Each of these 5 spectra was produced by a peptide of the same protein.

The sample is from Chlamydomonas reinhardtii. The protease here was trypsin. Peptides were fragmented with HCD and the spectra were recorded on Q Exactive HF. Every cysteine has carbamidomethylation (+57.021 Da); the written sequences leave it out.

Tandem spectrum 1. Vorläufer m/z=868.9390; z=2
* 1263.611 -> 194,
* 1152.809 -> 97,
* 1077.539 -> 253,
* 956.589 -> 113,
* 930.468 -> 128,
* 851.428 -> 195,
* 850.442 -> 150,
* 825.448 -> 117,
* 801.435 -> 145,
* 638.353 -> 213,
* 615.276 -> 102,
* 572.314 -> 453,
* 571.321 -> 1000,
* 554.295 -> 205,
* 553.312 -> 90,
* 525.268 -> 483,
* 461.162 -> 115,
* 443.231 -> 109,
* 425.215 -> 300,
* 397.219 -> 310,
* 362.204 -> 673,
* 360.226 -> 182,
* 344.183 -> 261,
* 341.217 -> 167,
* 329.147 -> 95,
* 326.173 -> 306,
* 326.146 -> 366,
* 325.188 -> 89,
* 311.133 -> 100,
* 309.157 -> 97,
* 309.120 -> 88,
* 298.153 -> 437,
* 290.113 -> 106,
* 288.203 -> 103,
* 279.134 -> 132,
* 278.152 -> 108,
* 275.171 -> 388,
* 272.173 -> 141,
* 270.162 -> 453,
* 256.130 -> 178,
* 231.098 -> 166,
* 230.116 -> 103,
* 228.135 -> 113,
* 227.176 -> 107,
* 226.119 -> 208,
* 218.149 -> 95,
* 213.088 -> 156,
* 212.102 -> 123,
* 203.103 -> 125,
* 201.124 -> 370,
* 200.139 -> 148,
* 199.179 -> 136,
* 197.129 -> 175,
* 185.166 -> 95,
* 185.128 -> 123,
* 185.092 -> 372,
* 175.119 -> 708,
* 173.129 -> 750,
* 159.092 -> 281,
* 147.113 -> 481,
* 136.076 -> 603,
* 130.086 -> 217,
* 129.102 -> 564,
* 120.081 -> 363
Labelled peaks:
  120.081 imm. F
  159.092 imm. W
  173.129 a2
  175.119 y1
  201.124 b2
  288.203 y2
  801.435 y6
  930.468 y7
  1077.539 y8
  1263.611 y10
Interpretation: TVTTAADFEWQAQLR
Match probability: 99%

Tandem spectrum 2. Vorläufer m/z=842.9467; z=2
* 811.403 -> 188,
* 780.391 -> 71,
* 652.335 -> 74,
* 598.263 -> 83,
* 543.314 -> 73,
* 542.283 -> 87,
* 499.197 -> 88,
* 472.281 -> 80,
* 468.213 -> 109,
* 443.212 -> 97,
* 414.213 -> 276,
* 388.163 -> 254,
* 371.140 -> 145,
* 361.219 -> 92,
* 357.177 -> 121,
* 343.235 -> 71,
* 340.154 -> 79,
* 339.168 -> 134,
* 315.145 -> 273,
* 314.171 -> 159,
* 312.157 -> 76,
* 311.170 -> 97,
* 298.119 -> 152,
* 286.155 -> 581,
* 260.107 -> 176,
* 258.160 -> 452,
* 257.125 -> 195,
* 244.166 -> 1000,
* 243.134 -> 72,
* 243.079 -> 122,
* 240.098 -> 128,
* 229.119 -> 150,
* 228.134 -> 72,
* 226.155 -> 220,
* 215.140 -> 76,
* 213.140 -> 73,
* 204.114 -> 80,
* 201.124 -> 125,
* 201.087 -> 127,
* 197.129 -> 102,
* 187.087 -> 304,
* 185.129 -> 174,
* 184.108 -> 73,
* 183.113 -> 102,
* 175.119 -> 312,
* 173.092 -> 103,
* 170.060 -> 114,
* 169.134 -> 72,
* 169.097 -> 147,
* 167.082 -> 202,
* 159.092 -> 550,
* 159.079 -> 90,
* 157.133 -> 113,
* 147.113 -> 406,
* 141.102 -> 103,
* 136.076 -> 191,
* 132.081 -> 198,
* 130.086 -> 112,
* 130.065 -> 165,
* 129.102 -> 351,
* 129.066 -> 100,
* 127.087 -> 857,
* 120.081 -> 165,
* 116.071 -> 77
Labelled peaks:
  129.102 y1-H2O
  130.086 y1-NH3
  147.113 y1
  159.092 imm. W
  226.155 y2-H2O
  244.166 y2
  258.160 a2
  286.155 b2
  314.171 internal-ELA
  339.168 internal-QVE-H2O
  343.235 y3
  357.177 internal-QVE
  388.163 internal-QMQ
  414.213 b3
  443.212 internal-ELAE
  472.281 y4
  543.314 y5
Interpretation: VWQMQQVELAEVPK
Match probability: 99%

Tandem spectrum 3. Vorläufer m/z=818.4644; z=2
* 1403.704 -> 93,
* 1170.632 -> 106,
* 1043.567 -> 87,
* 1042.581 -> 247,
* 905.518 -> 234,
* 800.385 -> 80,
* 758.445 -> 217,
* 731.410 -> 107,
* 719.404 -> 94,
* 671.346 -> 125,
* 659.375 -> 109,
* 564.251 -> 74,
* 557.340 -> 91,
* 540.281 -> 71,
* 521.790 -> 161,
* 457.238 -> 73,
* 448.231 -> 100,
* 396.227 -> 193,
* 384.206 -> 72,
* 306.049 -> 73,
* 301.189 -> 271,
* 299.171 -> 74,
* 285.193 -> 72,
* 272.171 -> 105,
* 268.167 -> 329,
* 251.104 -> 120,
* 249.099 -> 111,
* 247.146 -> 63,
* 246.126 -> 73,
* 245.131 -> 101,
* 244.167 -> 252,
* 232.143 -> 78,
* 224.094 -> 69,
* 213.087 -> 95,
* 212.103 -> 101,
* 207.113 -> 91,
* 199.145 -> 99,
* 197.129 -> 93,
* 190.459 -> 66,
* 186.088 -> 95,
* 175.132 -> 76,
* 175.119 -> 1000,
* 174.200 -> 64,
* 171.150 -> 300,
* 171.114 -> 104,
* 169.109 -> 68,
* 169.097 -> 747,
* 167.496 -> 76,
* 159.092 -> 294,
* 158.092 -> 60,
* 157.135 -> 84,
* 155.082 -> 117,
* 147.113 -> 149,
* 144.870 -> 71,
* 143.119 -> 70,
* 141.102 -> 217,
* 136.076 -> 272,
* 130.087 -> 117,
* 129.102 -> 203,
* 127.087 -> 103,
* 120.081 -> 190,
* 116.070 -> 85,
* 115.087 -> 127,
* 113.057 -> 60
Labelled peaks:
  120.081 imm. F
  129.102 y1-H2O
  130.087 y1-NH3
  147.113 y1
  171.150 a2
  199.145 b2
  244.167 y2
  268.167 internal-VPA
  299.171 internal-AVQ
  301.189 y3
  384.206 internal-HFV
  396.227 internal-PAVQ
  521.790 y10 2+
  659.375 y7
  719.404 y14 2+
  758.445 y8
  905.518 y9
  1042.581 y10
  1170.632 y11
Interpretation: VVPAVQHFVASSLGPK
Match probability: 99%

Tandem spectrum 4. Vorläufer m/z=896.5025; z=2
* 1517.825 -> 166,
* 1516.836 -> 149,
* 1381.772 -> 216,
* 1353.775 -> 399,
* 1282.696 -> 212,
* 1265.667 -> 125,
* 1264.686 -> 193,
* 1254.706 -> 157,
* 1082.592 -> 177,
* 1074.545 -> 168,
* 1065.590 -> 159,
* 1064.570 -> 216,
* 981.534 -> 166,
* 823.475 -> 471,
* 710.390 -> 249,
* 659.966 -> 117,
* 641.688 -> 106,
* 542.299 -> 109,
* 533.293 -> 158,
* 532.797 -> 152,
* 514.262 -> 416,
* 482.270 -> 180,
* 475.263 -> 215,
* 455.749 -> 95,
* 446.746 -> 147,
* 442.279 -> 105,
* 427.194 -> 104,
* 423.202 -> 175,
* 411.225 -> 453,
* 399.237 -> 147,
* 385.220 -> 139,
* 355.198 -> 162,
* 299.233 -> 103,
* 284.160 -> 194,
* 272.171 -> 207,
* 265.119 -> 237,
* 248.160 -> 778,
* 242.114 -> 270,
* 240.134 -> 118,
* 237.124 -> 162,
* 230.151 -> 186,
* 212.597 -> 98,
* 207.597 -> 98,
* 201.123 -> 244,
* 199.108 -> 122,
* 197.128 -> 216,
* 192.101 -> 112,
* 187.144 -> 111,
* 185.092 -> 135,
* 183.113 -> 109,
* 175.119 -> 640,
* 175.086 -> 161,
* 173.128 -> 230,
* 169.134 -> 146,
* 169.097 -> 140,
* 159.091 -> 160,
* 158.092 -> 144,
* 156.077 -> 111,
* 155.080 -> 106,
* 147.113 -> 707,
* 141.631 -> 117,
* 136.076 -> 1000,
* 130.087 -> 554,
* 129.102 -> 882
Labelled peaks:
  129.102 y1-H2O
  130.087 y1-NH3
  136.076 imm. Y
  147.113 y1
  169.134 internal-PV-CO
  173.128 internal-IS-CO
  183.113 internal-IS-H2O
  197.128 internal-PV
  201.123 internal-IS
  230.151 y2-H2O
  237.124 internal-YT-CO
  248.160 y2
  265.119 internal-YT
  385.220 internal-LRD
  399.237 b3
  411.225 y3
  446.746 b8-H2O 2+
  455.749 b8 2+
  482.270 b9-H2O 2+
  514.262 b4
  532.797 b10-H2O 2+
  533.293 y10-NH3 2+
  710.390 b6
  823.475 b7
  981.534 b9
  1064.570 b10-H2O
  1065.590 y10-NH3
  1082.592 b10
  1254.706 a12
  1264.686 b12-H2O
  1265.667 b12-NH3
  1282.696 b12
  1353.775 a13
  1381.772 b13
Interpretation: ELRDPVISATLSVYTK
Match probability: 99%

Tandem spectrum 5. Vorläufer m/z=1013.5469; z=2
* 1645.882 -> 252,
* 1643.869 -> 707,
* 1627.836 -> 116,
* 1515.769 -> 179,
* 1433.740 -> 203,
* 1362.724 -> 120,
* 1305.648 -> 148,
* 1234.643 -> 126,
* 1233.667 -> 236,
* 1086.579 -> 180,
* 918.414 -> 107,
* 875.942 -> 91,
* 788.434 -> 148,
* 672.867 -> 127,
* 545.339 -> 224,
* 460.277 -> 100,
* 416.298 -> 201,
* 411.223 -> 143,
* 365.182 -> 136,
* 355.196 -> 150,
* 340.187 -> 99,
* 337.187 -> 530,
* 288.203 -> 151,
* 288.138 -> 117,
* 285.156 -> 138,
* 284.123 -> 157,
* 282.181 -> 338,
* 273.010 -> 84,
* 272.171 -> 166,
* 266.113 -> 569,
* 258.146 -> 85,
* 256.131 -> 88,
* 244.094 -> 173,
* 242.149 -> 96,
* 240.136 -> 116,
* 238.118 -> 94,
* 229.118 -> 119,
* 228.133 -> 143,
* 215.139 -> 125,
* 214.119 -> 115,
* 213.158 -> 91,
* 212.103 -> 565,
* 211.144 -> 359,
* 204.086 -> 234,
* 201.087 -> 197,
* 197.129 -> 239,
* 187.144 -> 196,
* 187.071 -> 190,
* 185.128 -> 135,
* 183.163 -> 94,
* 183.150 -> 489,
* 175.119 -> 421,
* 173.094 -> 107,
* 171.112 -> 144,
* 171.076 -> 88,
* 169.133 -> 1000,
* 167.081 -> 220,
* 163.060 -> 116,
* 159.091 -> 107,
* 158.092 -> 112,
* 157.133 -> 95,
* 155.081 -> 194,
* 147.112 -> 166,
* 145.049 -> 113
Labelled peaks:
  147.112 y1
  187.071 b2
  256.131 a3
  266.113 b3-H2O
  282.181 internal-PLA
  284.123 b3
  365.182 b4-H2O
  411.223 internal-PLAE
  416.298 y3
  545.339 y4
  788.434 y6
  1086.579 y9
  1233.667 y10
  1362.724 y11
  1433.740 y12
  1643.869 y14
Interpretation: EGPVPLAEFNALQDELRK
Match probability: 90%

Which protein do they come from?
AAA+ ATPase domain-containing protein (CHLRE_02g107050v5, A0A2K3E2P7).